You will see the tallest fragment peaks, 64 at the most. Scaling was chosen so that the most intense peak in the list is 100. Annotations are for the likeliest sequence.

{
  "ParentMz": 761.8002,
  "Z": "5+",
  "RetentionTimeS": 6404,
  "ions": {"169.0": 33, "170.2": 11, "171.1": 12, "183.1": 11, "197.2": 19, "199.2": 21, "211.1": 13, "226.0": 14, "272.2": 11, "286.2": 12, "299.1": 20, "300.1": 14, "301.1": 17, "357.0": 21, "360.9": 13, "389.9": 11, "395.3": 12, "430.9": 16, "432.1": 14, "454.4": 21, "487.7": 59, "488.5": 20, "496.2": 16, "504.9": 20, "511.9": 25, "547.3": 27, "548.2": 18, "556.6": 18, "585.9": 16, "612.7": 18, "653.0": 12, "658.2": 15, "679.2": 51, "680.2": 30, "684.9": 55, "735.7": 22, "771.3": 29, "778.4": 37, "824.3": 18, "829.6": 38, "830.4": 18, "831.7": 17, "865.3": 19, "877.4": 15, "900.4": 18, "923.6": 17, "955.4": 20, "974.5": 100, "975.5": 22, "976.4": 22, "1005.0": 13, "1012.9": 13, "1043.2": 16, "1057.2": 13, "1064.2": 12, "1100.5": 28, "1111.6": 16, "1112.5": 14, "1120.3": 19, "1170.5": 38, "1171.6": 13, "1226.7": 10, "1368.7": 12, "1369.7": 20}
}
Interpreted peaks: 679.2: y6 | 778.4: y7 +V | 877.4: y8 +V | 974.5: y9 +P | 487.7: y9^2 | 1170.5: y11 +PV | 585.9: y11^2 | 1368.7: y13 +PT | 684.9: y13^2 | 658.2: b7 | 771.3: b8 +I | 1111.6: b12 | 680.2: y6 13C | 975.5: y9 13C | 1112.5: b12 13C | 1171.6: y11 13C
ID: AMQAAGQIPATALLPTM(ox)TPDGLAVTPTPVPVVGSQMTR
Confidence: strong
Mods: oxidation on M17 | Calculated mass: 3803.9624 Da | Precursor error: +0.6 ppm | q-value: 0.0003 | Source protein: Splicing factor U2AF 65 kDa subunit (U2af2, P26369) | Location: 109-146 | Measured neutral mass: 3803.965 Da

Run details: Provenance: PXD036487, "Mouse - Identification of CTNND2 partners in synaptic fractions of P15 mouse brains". Sample species: Mus musculus. Experimental condition: strain: Swiss; material: brain synaptic membrane fraction; time: postnatal day 15. Protein digestion was performed with trypsin. Note that the data were acquired on Orbitrap Fusion with HCD fragmentation. Fragment tolerance: 0.5 m/z.